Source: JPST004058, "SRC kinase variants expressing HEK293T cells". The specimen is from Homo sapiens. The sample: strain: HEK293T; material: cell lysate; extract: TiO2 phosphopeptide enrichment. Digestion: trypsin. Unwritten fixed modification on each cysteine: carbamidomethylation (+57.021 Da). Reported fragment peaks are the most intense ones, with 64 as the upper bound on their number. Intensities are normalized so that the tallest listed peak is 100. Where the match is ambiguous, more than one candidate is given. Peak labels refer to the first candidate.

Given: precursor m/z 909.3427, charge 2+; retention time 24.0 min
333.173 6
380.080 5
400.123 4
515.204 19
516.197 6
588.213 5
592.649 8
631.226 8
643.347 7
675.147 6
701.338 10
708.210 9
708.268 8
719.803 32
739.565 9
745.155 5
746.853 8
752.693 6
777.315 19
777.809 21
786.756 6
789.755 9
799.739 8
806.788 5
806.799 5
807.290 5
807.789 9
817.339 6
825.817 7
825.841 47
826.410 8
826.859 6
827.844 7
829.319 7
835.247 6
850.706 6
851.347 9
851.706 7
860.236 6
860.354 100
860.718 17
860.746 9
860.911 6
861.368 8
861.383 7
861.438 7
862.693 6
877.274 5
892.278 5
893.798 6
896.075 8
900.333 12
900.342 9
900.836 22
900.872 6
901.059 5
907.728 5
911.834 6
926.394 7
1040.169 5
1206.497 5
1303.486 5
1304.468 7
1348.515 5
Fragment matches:
380.080	b3
515.204	y3
719.803	y10++
777.315	y11++
777.809	y11++ 13C
817.339	y12-NH3++
825.841	y12++
829.319	y6
860.354	prec-H3PO4++
900.333	prec-H2O++
900.836	prec-NH3++
1303.486	b10
First choice: S(ph)PDPY(ph)RLAQDPY(ph)R
Certainty: 40%
Also possible: something unlisted [60%]